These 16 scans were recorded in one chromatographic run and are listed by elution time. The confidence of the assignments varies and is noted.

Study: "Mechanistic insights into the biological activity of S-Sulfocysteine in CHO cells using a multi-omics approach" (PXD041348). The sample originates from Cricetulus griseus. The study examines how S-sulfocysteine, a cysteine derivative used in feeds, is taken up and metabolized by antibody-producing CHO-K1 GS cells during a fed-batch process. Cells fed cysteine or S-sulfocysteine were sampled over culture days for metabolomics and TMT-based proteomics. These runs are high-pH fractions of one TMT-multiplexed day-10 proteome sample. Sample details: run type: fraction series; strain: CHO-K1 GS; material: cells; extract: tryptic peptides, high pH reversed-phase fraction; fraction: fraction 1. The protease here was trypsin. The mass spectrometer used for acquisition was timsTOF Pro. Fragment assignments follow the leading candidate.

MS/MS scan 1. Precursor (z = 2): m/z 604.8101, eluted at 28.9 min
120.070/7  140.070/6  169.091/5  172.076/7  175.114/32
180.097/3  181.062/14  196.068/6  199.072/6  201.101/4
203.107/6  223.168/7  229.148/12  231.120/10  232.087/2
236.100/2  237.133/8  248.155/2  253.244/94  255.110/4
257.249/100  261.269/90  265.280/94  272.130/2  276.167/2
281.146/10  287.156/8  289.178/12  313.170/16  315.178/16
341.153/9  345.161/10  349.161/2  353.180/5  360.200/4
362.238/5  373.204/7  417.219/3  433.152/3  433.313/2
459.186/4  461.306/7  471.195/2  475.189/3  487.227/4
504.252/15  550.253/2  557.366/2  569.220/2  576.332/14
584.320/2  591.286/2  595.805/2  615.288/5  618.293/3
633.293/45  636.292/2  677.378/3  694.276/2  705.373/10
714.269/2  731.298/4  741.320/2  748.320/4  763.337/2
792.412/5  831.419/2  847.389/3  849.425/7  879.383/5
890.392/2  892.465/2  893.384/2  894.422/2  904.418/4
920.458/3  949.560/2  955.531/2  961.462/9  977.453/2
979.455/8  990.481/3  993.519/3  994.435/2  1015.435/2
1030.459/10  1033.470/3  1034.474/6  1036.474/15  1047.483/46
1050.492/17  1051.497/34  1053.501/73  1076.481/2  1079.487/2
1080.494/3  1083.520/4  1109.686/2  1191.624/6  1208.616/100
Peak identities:
360.200	y3 +ANR
417.219	y4 +G
504.252	y5 +S
633.293	y6 +E
748.320	y7 +D
847.389	y8 +V
362.238	b1 +[TMTpro]-G
461.306	b2 +V
576.332	b3 +D
705.373	b4 +E
792.412	b5 +S
849.425	b6 +G
920.458	b7 +A
272.130	y2-NH3
487.227	y5-NH3
615.288	y6-H2O
731.298	y7-NH3
831.419	b6-H2O
433.313	a2
677.378	a4
892.465	a7
595.805	parent-H2O^2
1208.616	parent
Match: [TMTpro]-GVDESGANR (prob. 90%)
Precursor error: -5.1 ppm | Bond coverage: 7 of 8 | Precursor neutral mass: 1207.606 Da | Residues whose order the peaks leave open: N8-R9

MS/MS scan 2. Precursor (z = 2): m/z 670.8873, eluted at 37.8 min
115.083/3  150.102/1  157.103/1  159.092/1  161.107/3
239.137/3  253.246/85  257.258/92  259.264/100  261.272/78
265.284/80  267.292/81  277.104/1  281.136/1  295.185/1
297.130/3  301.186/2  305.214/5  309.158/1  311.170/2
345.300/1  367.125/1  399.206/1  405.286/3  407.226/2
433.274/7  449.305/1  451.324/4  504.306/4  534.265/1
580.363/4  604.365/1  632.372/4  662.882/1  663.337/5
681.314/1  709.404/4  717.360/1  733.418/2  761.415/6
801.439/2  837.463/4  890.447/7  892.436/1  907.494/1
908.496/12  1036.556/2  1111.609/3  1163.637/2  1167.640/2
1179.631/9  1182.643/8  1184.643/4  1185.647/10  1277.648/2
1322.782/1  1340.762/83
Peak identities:
451.324	y1 +K[TMTpro]
580.363	y2 +E
837.463	y5 +EAG
908.496	y6 +A
433.274	b1 +[TMTpro]-Q
504.306	b2 +A
761.415	b5 +EAG
890.447	b6 +E
405.286	a1
733.418	a5
1340.762	parent
305.214	intact tag
Match: [TMTpro]-QAEAGEK[TMTpro] (prob. 85%)
Precursor error: +0.6 ppm | Bond coverage: 4 of 6 | Precursor neutral mass: 1339.760 Da | Residues whose order the peaks leave open: E3-G5

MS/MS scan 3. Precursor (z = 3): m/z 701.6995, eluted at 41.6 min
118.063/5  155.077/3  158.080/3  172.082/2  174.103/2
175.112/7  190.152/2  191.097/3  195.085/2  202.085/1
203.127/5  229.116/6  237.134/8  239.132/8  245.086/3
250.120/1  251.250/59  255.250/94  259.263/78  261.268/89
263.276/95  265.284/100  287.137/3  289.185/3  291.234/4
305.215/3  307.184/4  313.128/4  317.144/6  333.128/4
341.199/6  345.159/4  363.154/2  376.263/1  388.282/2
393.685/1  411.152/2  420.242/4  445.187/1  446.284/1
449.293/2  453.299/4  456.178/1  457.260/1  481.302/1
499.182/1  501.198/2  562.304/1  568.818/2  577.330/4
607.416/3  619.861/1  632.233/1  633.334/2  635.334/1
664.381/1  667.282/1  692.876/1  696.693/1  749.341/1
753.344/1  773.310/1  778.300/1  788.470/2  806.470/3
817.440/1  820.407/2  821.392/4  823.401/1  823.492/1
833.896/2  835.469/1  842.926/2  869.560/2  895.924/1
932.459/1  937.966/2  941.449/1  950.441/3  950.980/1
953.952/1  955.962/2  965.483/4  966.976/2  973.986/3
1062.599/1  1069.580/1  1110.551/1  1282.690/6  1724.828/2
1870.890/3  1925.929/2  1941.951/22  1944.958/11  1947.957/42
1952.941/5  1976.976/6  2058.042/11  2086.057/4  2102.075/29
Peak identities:
607.416	y2 +K[TMTpro]R
823.492	y4 +TD
577.330	y7^2 +TQT
1282.690	y8 +E
420.242	b1 +[TMTpro]-D
635.334	b3 +NT
821.392	b5 +AD
950.441	b6 +E
806.470	y4-NH3
568.818	y7-NH3^2
633.334	y8-NH3^2
305.215	intact tag
Match: [TMTpro]-DNTADETQTTDK[TMTpro]R (prob. 90%)
Precursor error: +1.4 ppm | Bond coverage: 6 of 12 | Precursor neutral mass: 2102.077 Da | Residues whose order the peaks leave open: N2-T3, A4-D5, T7-T9, T10-D11, K12-R13

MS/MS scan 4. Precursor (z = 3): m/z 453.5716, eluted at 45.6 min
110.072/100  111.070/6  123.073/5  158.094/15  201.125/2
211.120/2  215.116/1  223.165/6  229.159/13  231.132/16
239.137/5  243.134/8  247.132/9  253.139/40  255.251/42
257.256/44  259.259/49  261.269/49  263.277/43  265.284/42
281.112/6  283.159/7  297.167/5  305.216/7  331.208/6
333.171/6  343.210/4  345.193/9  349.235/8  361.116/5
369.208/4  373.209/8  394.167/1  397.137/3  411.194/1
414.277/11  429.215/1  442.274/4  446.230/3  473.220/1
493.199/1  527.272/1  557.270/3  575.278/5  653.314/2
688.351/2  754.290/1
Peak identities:
331.208	y3 +VGR
446.230	y4 +D
575.278	y5 +E
688.351	y6 +L
442.274	b1 +[TMTpro]-H
158.094	y1-NH3
215.116	y2-NH3
429.215	y4-NH3
557.270	y5-H2O
414.277	a1
110.072	Imm-H
305.216	intact tag
Match: [TMTpro]-HNDLEDVGR (prob. 99%)
Precursor error: +1.4 ppm | Bond coverage: 5 of 8 | Precursor neutral mass: 1357.693 Da | Residues whose order the peaks leave open: N2-D3, V7-R9

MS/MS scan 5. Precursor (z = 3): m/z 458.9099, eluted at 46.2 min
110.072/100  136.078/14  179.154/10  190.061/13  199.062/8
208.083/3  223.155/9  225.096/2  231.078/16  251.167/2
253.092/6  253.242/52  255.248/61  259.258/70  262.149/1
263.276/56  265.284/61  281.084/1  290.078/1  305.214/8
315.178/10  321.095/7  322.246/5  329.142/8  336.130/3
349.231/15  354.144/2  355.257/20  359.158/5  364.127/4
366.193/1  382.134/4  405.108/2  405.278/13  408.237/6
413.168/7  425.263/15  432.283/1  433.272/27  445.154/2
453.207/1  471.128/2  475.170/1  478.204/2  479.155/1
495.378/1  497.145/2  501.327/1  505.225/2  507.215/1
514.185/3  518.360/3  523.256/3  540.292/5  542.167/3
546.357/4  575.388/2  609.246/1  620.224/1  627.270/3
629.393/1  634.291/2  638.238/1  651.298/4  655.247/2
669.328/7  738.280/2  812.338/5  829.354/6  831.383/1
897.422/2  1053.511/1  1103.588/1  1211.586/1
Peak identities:
425.263	y3 +HIR
540.292	y4 +D
669.328	y5 +E
829.354	y6 +C[Carbamidomethyl]
433.272	b1 +[TMTpro]-Q
546.357	b2 +I
408.237	y3-NH3
523.256	y4-NH3
812.338	y6-NH3
405.278	a1
518.360	a2
364.127	internal EDH-H2O
382.134	internal EDH
405.108	internal C[Carbamidomethyl]ED
542.167	internal C[Carbamidomethyl]EDH
110.072	Imm-H
305.214	intact tag
Match: [TMTpro]-QIC[Carbamidomethyl]EDHIR (prob. 99%)
Precursor error: +2.4 ppm | Bond coverage: 5 of 7 | Precursor neutral mass: 1373.708 Da | Residues whose order the peaks leave open: H6-R8

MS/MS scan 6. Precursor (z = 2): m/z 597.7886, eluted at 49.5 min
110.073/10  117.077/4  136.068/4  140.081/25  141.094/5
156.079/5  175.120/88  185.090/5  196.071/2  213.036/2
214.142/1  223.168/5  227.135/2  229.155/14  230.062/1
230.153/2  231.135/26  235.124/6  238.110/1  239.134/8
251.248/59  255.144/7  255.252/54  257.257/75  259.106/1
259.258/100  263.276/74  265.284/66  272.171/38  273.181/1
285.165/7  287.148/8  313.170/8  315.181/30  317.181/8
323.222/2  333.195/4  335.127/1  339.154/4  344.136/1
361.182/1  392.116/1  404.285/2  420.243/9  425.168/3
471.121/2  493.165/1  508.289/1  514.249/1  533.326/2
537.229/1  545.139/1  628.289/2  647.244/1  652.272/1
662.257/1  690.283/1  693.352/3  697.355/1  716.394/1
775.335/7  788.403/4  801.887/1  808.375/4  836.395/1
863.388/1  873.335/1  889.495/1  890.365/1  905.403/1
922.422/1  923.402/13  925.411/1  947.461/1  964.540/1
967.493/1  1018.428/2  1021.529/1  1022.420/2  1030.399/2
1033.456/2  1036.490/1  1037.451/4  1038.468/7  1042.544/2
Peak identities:
175.120	y1 +R
272.171	y2 +P
662.257	y5 +C[Carbamidomethyl]DD
775.335	y6 +I
420.243	b1 +[TMTpro]-D
533.326	b2 +I
693.352	b3 +C[Carbamidomethyl]
808.375	b4 +D
923.402	b5 +D
255.144	y2-NH3
905.403	b5-H2O
Match: [TMTpro]-DIC[Carbamidomethyl]DDPR (prob. 99%)
Precursor error: -3.7 ppm | Bond coverage: 6 of 6 | Precursor neutral mass: 1193.563 Da | Residues whose order the peaks leave open: none

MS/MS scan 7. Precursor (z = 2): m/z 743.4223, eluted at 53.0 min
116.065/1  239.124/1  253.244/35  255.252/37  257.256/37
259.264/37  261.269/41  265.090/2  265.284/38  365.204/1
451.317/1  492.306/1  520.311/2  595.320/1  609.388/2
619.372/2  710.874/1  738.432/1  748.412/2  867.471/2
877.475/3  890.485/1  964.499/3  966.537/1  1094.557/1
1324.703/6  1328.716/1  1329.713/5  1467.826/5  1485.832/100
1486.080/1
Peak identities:
451.317	y1 +K[TMTpro]
609.388	y3 +SA
738.432	y4 +E
867.471	y5 +E
966.537	y6 +V
520.311	b2 +[TMTpro]-SQ
619.372	b3 +V
748.412	b4 +E
877.475	b5 +E
964.499	b6 +S
492.306	a2
1485.832	parent
Match: [TMTpro]-SQVEESAK[TMTpro] (prob. 90%)
Precursor error: -2.1 ppm | Bond coverage: 6 of 7 | Precursor neutral mass: 1484.830 Da | Residues whose order the peaks leave open: S1-Q2

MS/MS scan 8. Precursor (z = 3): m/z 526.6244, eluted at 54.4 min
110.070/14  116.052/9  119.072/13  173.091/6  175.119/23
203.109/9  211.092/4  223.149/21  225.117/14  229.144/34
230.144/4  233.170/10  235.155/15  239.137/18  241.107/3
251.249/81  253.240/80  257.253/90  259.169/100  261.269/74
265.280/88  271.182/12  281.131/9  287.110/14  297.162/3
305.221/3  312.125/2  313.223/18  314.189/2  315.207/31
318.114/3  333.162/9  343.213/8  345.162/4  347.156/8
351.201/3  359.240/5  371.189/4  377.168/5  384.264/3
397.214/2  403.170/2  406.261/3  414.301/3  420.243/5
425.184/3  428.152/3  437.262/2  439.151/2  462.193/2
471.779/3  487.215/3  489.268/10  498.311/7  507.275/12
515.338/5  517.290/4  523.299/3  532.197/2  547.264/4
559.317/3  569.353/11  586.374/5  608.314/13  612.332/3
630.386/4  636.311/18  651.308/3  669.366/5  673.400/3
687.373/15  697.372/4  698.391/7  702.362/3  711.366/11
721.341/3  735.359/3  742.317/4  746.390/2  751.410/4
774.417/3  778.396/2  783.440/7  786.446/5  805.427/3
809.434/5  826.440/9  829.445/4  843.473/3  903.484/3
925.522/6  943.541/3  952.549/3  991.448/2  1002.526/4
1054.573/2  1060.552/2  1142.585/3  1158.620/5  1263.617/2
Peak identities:
175.119	y1 +R
515.338	y4 +ALR
586.374	y5 +A
843.473	y7 +QE
471.779	y8^2 +V
1158.620	y10 +SE
420.243	b1 +[TMTpro]-D
507.275	b2 +S
636.311	b3 +E
314.189	y2-NH3
498.311	y4-NH3
569.353	y5-NH3
698.391	y6-NH3
826.440	y7-NH3
925.522	y8-NH3
1054.573	y9-NH3
489.268	b2-H2O
608.314	a3
Match: [TMTpro]-DSEVQEAALRR (prob. 90%)
Precursor error: +1.3 ppm | Bond coverage: 7 of 10 | Precursor neutral mass: 1576.851 Da | Residues whose order the peaks leave open: Q5-E6, A8-R10

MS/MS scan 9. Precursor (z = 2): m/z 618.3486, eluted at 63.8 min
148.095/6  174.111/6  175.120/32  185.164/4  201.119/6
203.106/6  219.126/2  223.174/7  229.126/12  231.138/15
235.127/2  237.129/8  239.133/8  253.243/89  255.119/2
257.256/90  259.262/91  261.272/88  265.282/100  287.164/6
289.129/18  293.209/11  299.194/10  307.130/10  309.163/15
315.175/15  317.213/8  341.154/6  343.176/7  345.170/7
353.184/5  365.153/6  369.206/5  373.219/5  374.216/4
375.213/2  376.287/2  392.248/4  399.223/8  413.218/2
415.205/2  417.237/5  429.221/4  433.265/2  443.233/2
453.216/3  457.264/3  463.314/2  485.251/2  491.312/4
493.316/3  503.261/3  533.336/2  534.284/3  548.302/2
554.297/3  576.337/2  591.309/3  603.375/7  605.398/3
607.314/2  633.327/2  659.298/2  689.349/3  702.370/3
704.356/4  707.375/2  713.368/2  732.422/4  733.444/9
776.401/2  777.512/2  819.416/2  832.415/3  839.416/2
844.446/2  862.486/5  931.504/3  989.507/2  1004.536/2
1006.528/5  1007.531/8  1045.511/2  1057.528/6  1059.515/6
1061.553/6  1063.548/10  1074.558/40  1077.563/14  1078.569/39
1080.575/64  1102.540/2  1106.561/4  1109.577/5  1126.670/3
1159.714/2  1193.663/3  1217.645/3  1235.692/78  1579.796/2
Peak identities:
175.120	y1 +R
374.216	y3 +AQ
503.261	y4 +E
844.446	y7 +VLE
392.248	b1 +[TMTpro]-S
491.312	b2 +V
733.444	b4 +LE
862.486	b5 +E
485.251	y4-H2O
1235.692	parent
Match: [TMTpro]-SVLEEAQR (prob. 90%)
Precursor error: -1.3 ppm | Bond coverage: 5 of 7 | Precursor neutral mass: 1234.683 Da | Residues whose order the peaks leave open: L3-E4, A6-Q7

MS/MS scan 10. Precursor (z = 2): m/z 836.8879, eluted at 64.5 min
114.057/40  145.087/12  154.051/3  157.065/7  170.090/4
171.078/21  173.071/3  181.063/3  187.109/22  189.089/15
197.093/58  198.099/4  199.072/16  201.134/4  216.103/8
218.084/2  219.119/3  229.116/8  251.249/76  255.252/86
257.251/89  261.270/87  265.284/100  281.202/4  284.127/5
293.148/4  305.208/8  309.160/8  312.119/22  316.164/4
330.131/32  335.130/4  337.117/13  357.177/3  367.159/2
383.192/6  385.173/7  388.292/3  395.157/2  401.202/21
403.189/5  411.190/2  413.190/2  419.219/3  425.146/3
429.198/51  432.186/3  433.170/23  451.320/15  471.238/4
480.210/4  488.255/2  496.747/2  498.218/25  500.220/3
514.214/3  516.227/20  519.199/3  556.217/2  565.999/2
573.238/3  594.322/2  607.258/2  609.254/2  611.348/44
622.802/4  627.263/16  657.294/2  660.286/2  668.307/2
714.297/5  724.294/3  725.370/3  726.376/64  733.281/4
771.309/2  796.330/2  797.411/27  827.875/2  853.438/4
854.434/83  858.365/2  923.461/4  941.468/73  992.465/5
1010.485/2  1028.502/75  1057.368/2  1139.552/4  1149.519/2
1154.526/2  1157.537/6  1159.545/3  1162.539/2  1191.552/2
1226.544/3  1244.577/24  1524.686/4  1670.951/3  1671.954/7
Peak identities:
451.320	y1 +K[TMTpro]
611.348	y2 +C[Carbamidomethyl]
726.376	y3 +D
797.411	y4 +A
854.434	y5 +G
941.468	y6 +S
471.238	y6^2
1028.502	y7 +S
1157.537	y8 +E
1244.577	y9 +S
114.057	b1 +[Acetyl]-A
330.131	b3 +TD
429.198	b4 +V
516.227	b5 +S
594.322	y2-NH3
923.461	y6-H2O
1010.485	y7-H2O
197.093	b2-H2O
312.119	b3-H2O
411.190	b4-H2O
498.218	b5-H2O
627.263	b6-H2O
714.297	b7-H2O
187.109	a2
401.202	a4
827.875	parent-H2O^2
Match: [Acetyl]-ATDVSESSGADC[Carbamidomethyl]K[TMTpro] (prob. 99%)
Precursor error: +1.8 ppm | Bond coverage: 11 of 12 | Precursor neutral mass: 1671.761 Da | Residues whose order the peaks leave open: T2-D3

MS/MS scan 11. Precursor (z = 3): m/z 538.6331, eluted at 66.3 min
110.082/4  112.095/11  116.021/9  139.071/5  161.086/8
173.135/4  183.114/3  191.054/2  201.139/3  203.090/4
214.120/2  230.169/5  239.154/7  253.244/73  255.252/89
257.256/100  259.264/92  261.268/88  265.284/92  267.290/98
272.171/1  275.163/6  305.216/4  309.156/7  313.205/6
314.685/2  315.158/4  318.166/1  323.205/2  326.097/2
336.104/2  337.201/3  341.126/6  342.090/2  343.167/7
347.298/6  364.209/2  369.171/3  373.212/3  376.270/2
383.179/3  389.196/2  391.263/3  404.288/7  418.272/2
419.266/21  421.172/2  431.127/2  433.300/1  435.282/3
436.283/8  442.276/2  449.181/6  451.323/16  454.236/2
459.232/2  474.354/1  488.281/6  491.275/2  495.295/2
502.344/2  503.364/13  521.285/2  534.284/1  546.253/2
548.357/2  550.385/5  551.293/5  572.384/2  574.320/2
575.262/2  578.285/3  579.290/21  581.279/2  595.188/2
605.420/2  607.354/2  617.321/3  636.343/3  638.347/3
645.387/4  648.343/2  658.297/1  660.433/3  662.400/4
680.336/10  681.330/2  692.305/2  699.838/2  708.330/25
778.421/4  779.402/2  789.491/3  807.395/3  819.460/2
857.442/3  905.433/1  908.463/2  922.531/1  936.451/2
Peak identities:
451.323	y1 +K[TMTpro]
550.385	y2 +V
579.290	b2 +[TMTpro]-NC[Carbamidomethyl]
708.330	b3 +E
807.395	b4 +V
936.451	b5 +E
660.433	y3-H2O
789.491	y4-H2O
391.263	a1
551.293	a2
680.336	a3
779.402	a4
305.216	intact tag
Match: [TMTpro]-NC[Carbamidomethyl]EVEQVK[TMTpro] (prob. 90%)
Precursor error: +2.2 ppm | Bond coverage: 6 of 7 | Precursor neutral mass: 1612.877 Da | Residues whose order the peaks leave open: N1-C2

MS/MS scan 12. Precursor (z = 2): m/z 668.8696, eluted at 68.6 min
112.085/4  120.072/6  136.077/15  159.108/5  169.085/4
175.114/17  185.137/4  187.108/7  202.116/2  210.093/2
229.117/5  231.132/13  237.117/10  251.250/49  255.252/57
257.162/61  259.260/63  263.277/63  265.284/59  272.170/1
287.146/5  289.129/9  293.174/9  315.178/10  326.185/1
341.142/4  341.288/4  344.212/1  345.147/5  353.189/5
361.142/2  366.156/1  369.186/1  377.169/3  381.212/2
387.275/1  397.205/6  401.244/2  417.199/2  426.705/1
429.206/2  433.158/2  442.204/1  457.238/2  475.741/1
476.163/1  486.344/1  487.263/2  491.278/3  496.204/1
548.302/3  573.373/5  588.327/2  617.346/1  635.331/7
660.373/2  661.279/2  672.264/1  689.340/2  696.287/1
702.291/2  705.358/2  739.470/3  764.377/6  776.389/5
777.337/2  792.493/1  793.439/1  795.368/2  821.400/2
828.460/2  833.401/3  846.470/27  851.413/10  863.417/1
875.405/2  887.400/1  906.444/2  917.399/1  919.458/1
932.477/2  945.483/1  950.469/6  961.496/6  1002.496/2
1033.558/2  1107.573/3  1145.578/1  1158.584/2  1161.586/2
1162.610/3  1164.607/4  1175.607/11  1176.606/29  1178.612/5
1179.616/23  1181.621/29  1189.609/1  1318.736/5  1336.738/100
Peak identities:
387.275	y3 +VLR
486.344	y4 +V
573.373	y5 +S
846.470	y8 +GSE
961.496	y9 +D
491.278	b2 +[TMTpro]-AD
548.302	b3 +G
635.331	b4 +S
764.377	b5 +E
851.413	b6 +S
950.469	b7 +V
1162.610	b9 +VL
828.460	y8-H2O
833.401	b6-H2O
932.477	b7-H2O
660.373	parent-NH3^2
1336.738	parent
Match: [TMTpro]-ADGSESVVLR (prob. 90%)
Precursor error: -5.4 ppm | Bond coverage: 8 of 9 | Precursor neutral mass: 1335.725 Da | Residues whose order the peaks leave open: V8-L9

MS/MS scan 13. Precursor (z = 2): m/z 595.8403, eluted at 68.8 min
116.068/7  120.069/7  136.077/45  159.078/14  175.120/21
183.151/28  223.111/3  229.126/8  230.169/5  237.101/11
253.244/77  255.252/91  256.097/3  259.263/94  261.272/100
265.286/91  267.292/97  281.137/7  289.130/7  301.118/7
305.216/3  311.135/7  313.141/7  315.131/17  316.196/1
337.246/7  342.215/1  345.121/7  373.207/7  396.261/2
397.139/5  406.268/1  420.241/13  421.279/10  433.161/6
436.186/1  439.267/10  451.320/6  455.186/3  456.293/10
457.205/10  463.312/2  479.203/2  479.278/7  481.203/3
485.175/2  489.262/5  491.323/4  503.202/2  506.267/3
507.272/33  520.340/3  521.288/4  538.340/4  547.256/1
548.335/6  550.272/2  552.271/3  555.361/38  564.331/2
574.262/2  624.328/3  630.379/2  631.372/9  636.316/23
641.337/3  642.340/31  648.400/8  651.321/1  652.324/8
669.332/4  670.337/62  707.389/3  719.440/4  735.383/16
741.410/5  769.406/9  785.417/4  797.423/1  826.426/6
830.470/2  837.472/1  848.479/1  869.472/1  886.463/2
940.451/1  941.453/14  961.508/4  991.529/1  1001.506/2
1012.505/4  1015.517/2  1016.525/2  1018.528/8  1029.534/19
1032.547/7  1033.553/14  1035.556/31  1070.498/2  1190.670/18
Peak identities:
175.120	y1 +R
456.293	y4 +PLA
555.361	y5 +V
785.417	y7 +DD
406.268	b1 +[TMTpro]-T
521.288	b2 +D
636.316	b3 +D
735.383	b4 +V
229.126	y2-NH3
342.215	y3-NH3
439.267	y4-NH3
538.340	y5-NH3
707.389	a4
1190.670	parent
305.216	intact tag
Match: [TMTpro]-TDDVPLAR (prob. 90%)
Precursor error: +2.8 ppm | Bond coverage: 5 of 7 | Precursor neutral mass: 1189.666 Da | Residues whose order the peaks leave open: P5-A7

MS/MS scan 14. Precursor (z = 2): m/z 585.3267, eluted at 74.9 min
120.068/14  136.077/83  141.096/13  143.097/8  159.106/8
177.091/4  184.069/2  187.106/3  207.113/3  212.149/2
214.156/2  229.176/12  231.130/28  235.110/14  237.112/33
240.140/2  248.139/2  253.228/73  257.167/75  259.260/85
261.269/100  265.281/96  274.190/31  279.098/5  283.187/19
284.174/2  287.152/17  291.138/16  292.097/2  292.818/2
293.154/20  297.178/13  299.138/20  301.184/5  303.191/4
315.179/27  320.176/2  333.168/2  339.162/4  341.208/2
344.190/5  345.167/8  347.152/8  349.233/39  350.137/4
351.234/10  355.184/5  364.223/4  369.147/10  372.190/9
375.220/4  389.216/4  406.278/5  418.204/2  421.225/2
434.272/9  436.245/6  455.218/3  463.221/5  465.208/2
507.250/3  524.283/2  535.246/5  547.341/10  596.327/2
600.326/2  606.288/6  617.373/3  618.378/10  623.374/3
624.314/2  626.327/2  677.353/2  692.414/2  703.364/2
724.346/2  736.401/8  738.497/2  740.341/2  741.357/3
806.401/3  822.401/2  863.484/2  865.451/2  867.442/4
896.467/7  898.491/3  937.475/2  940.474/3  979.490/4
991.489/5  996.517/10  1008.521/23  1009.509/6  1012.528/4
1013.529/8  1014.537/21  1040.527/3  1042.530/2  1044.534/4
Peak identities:
274.190	y2 +VR
389.216	y3 +D
736.401	y6 +LAY
547.341	b2 +[TMTpro]-EL
618.378	b3 +A
896.467	b5 +YD
372.190	y3-NH3
535.246	y4-NH3
606.288	y5-NH3
136.077	Imm-Y
Match: [TMTpro]-ELAYDVR (prob. 90%)
Precursor error: -2.1 ppm | Bond coverage: 5 of 6 | Precursor neutral mass: 1168.639 Da | Residues whose order the peaks leave open: V6-R7

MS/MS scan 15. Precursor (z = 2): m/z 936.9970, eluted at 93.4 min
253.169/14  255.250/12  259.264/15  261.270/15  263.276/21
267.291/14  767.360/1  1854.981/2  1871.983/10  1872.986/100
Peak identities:
767.360	b4
1872.986	parent
Match: [TMTpro]-SDMEVQDAELK[TMTpro] (prob. 60%)
Precursor neutral mass: 1871.979 Da

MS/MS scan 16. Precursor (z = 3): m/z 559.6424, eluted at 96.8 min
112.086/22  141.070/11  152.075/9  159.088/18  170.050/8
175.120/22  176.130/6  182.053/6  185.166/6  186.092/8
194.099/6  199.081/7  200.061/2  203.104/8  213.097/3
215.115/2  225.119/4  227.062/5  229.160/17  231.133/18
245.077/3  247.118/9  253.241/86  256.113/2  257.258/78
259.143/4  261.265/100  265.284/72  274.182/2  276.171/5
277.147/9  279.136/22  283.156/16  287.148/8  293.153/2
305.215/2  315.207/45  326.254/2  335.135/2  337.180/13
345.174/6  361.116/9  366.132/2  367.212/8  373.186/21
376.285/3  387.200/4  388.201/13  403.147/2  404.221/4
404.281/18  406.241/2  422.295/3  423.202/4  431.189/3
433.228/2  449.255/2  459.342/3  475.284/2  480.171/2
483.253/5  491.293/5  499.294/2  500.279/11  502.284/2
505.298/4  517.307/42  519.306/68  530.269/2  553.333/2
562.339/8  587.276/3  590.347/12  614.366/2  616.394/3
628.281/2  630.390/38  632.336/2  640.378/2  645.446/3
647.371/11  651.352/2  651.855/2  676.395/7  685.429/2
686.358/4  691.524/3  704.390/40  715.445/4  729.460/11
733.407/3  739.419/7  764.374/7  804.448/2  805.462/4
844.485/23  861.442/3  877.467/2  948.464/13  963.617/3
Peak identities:
175.120	y1 +R
276.171	y2 +T
404.221	y3 +Q
517.307	y4 +L
630.390	y5 +I
729.460	y6 +V
844.485	y7 +D
404.281	b1 +[TMTpro]-V
519.306	b2 +D
590.347	b3 +A
647.371	b4 +G
704.390	b5 +G
948.464	b7 +ED
259.143	y2-NH3
387.200	y3-NH3
499.294	y4-H2O
500.279	y4-NH3
376.285	a1
676.395	a5
112.086	Imm-R-NH3
305.215	intact tag
Match: [TMTpro]-VDAGGEDVILQTR (prob. 99%)
Precursor error: -0.7 ppm | Bond coverage: 12 of 12 | Precursor neutral mass: 1675.905 Da | Residues whose order the peaks leave open: none